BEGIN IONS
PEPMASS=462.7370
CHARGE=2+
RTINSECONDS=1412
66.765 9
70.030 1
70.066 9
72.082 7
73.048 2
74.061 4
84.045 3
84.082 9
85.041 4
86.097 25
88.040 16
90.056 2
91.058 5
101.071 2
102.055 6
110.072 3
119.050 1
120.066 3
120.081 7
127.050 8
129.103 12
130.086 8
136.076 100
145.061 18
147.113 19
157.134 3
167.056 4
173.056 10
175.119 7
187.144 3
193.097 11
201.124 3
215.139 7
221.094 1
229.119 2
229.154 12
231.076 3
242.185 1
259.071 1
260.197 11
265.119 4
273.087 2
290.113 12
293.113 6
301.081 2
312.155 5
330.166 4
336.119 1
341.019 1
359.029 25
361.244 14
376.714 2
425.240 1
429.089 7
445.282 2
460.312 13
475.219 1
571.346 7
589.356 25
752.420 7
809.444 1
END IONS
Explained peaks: 147.113 = y_1 +K | 260.197 = y_2 +L | 361.244 = y_3 +T | 460.312 = y_4 +V | 589.356 = y_5 +E | 752.420 = y_6 +Y | 376.714 = y_6++ | 809.444 = y_7 +G | 173.056 = b_2 +DG | 336.119 = b_3 +Y | 129.103 = y_1-H2O | 130.086 = y_1-NH3 | 242.185 = y_2-H2O | 571.346 = y_5-H2O | 88.040 = a_1 | 145.061 = a_2 | 187.144 = TL-CO internal | 193.097 = GY-CO internal | 201.124 = VT internal | 215.139 = TL internal | 221.094 = GY internal | 229.119 = EV internal | 265.119 = YE-CO internal | 293.113 = YE internal | 312.155 = EVT-H2O internal | 330.166 = EVT internal | 72.082 = V immonium | 74.061 = T immonium | 84.045 = E-H2O immonium | 84.082 = K-NH3 immonium | 86.097 = L/I immonium | 102.055 = E immonium | 136.076 = Y immonium
Best match: DGYEVTLK (99%)
Modifications: none; Theoretical neutral mass: 923.4600 Da; Bond coverage: 7 of 7; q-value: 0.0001; Protein match: Peptidase M1 membrane alanine aminopeptidase domain-containing protein (MXAN_3159, Q1D7L1); Location: 837-844; Protein's organism: Myxococcus xanthus; Precursor neutral mass: 923.459 Da

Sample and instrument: The origin of the sample is Myxococcus xanthus DK 1622. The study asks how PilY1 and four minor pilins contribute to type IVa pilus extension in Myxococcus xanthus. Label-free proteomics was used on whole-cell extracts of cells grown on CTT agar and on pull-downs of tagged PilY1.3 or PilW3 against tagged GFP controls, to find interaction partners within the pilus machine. Conditions of this sample: strain: DK1622 derivative. Digestion protease: trypsin. MS/MS acquired on Q Exactive.